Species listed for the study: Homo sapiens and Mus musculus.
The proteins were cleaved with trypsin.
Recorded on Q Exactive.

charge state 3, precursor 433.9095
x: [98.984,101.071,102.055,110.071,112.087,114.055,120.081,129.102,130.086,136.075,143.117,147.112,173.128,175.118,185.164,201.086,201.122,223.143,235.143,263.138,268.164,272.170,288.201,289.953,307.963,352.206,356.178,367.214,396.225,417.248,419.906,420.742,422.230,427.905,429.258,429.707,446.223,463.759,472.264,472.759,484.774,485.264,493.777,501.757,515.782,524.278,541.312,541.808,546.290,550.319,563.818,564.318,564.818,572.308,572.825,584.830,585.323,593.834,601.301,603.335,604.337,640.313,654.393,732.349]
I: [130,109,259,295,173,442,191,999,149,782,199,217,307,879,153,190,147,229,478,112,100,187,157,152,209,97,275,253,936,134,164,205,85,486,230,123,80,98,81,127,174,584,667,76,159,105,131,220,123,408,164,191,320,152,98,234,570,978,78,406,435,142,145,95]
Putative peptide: (+42.01)-ASLEVSRSPRR, probability 95%
Mods: acetylation on the N-terminus; Monoisotopic mass: 1298.7055 Da; Precursor mass error: +0.9 ppm; Explained intensity: 46%; Bonds covered: 5 of 10; Organism: Homo sapiens; Precursor neutral mass: 1298.707 Da
Identified fragments: 102.06 -> imm E, 112.09 -> imm R-NH3, 114.06 -> b1, 175.12 -> y1, 201.09 -> b2, 367.21 -> y9^3, 396.23 -> y10^3, 420.74 -> y7-NH3^2, 427.91 -> parent-H2O^3, 429.26 -> y7^2, 484.77 -> y8-H2O^2, 485.26 -> y8-NH3^2, 493.78 -> y8^2, 541.31 -> y9-H2O^2, 541.81 -> y9-NH3^2, 550.32 -> y9^2, 584.83 -> y10-H2O^2, 585.32 -> y10-NH3^2, 593.83 -> y10^2